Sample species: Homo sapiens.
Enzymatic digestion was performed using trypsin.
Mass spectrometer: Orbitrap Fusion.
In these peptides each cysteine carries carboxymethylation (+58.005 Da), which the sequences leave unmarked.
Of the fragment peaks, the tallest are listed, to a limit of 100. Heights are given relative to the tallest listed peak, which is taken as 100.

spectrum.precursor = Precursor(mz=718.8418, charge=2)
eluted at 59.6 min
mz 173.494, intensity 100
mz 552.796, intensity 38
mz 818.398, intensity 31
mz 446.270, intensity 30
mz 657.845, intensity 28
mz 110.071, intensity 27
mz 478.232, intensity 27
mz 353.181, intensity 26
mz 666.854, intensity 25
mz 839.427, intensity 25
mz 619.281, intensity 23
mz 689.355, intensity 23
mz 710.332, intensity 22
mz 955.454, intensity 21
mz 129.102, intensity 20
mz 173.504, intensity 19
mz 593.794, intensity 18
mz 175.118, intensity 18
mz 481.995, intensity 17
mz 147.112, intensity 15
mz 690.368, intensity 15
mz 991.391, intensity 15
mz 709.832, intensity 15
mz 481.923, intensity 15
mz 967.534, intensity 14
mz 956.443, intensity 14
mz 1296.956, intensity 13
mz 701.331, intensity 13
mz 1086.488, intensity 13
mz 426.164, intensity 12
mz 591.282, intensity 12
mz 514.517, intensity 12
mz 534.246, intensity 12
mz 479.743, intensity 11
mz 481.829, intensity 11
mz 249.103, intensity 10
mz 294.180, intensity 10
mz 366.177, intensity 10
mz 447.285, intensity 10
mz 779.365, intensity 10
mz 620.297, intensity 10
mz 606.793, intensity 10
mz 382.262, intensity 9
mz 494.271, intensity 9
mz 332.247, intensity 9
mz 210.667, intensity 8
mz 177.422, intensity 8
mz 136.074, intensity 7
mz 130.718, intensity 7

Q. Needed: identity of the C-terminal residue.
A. Arginine, written R.

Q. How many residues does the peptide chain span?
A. It contains 12 residues.

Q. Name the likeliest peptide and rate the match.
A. [Gln->pyro-Glu]-QIQEHEQDSALR
Confidence: confident

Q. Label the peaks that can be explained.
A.
* 175.118 = y1
* 446.270 = y4
* 689.355 = y6
* 818.398 = y7
* 955.454 = y8
* 478.232 = y8++
* 353.181 = b3
* 619.281 = b5
* 591.282 = a5
* 709.832 = prec-H2O++
* 710.332 = prec-NH3++
* 110.071 = immonium H